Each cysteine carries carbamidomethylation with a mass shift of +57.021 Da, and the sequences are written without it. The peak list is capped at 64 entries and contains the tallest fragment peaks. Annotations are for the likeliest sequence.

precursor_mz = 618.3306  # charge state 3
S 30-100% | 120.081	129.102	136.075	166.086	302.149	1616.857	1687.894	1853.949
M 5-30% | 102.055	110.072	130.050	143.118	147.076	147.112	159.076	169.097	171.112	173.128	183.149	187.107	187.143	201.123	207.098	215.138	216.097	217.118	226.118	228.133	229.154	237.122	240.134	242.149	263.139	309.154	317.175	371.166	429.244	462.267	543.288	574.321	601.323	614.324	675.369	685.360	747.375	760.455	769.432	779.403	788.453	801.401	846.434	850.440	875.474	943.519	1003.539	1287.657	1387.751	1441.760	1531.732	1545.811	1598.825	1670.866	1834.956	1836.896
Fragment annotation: 166.086 is y1 +F, 237.122 is y2 +A, 779.403 is y8, 850.440 is y9 +A, 129.102 is b2++ +KK, 574.321 is b5 +TSE, 675.369 is b6 +T, 788.453 is b7 +L, 875.474 is b8 +S, 1003.539 is b9 +Q, 1387.751 is b13, 1545.811 is b15 +AS, 1616.857 is b16 +A, 1687.894 is b17 +A, 171.112 is b3-NH3++, 1441.760 is b14-NH3, 1670.866 is b17-NH3, 760.455 is a7, 159.076 is int(AS), 173.128 is int(LS-CO), 187.143 is int(TL-CO), 201.123 is int(LS), 215.138 is int(TL), 216.097 is int(SQ), 102.055 is imm E, 120.081 is imm F
Peptide matches:
* KKTSETLSQAGQKASAAF	99%
Mods: none; Theoretical neutral mass: 1851.9690 Da; Share of listed intensity explained: 54%; Bonds covered: 11 of 17; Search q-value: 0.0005; Precursor neutral mass: 1851.970 Da; Order not shown by the fragments: T3-E5, G11-K13, A14-S15

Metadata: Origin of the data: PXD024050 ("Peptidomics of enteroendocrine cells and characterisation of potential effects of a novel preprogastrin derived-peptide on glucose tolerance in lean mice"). Organism(s): Mus musculus. The spectra come from peptides that were not subjected to protease digestion. Acquired on Q Exactive.